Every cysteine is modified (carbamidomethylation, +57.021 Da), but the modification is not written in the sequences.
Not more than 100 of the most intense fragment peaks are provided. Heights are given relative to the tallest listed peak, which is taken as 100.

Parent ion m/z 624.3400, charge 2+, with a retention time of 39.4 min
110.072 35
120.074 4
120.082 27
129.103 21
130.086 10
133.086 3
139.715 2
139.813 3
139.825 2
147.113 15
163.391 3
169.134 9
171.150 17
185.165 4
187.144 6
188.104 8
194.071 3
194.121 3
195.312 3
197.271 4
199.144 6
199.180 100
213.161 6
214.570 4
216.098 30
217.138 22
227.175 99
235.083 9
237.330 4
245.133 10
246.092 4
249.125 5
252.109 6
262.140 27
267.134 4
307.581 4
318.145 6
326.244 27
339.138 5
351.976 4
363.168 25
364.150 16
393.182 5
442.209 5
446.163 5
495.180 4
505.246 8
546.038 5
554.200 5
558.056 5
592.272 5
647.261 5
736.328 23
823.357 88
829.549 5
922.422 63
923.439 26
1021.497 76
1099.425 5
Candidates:
* IIVVSGSSGWDK (90%)
Molecular formula: C56H90N14O18; Calculated mass: 1246.6558 Da; Mass error: +7.8 ppm; Share of listed intensity explained: 63%; From protein: Histamine N-methyltransferase (HNMT, P50135); Residues: 170-181; Measured neutral mass: 1246.665 Da
Annotated peaks:
y1 147.113
y2 262.140
y4 505.246
y5 592.272
y7 736.328
y8 823.357
y9 922.422
y10 1021.497
b2 227.175
b3 326.244
y1-H2O 129.103
y1-NH3 130.086
a2 199.180
VV-CO internal 171.150
IV-CO internal 185.165
VV internal 199.144
IV internal 213.161

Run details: The sample derives from Homo sapiens. MS/MS fragmentation: HCD.